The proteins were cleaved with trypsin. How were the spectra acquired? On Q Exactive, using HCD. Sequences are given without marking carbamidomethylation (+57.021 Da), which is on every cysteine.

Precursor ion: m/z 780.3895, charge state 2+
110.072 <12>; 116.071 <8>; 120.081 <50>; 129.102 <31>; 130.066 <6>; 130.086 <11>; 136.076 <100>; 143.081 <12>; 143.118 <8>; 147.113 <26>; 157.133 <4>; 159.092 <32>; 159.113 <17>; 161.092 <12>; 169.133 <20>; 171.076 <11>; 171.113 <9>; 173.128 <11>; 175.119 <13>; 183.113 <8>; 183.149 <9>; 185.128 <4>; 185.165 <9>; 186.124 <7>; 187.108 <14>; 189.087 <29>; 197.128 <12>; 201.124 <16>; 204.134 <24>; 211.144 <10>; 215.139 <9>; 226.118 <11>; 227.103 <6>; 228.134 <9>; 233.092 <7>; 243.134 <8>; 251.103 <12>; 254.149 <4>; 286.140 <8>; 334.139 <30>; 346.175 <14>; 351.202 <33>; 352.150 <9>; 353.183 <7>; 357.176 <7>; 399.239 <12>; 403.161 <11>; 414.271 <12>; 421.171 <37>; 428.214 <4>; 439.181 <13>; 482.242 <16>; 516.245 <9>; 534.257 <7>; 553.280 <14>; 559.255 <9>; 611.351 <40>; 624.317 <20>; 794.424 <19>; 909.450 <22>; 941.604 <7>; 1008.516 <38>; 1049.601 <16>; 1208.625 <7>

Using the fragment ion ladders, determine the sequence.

The precursor has m/z 780.3895 and charge 2+, which gives a neutral mass of 1558.764 Da.

The y ladder begins at 19.018 (water plus a proton) and is read from the C-terminus:
y1 147.113: +128.095 = K
y2 204.134: +57.021 = G
y3 351.202: +147.068 = F
y4 482.242: +131.040 = M
y5 553.280: +71.038 = A
y6 624.317: +71.037 = A
y8 794.424: +170.107 = possibly A + V, or G + L/I
y9 909.450: +115.026 = D
y10 1008.516: +99.066 = V
y12 1208.625: +200.109 = possibly L/I + S, or T + V
Spacing between the final y ion and MH+: 351.15 = an unread stretch

We read the b series from the N-terminus, starting from a proton (1.007):
b2 189.087: +188.080 = possibly G + M, or S + T
b3 352.150: +163.063 = Y
b4 439.181: +87.031 = S

The complement of y 1008.516 lies 113.08 from b 439.181: L/I

That gives <gap 188.080>YSLVD<gap 170.107>AAMFGK; these steps do not settle the rest. Any L could be I.

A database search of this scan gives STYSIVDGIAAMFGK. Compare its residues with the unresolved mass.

188.080: ST, 188.080 by calculation
170.107: GI, 170.106 by calculation
Whole peptide: calculated 1558.770 Da, measured 1558.764.

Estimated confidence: very high
What each peak is: 136.076 [imm Y] | 120.081 [imm F] | 1008.516 [y(10)] | 421.171 [b(4)-H2O] | 351.202 [y(3)] | 129.102 [y(1)-H2O] | 334.139 [b(3)-H2O] | 189.087 [b(2)] | 147.113 [y(1)] | 204.134 [y(2)] | 909.450 [y(9)] | 624.317 [y(6)] | 794.424 [y(8)] | 482.242 [y(4)] | 201.124 [internal-SI] | 553.280 [y(5)] | 187.108 [y(2)-NH3] | 439.181 [b(4)] | 143.081 [internal-AA] | 251.103 [internal-YS] | 161.092 [a(2)] | 130.086 [y(1)-NH3] | 171.076 [b(2)-H2O] | 173.128 [internal-SI-CO] | 352.150 [b(3)] | 171.113 [internal-GI] | 183.113 [internal-SI-H2O] | 286.140 [internal-DGI] | 143.118 [internal-GI-CO] | 357.176 [internal-DGIA] | 186.124 [y(2)-H2O] | 1208.625 [y(12)] | 233.092 [internal-YS-H2O] | 534.257 [b(5)-H2O] | 185.128 [internal-IA] | 157.133 [internal-IA-CO]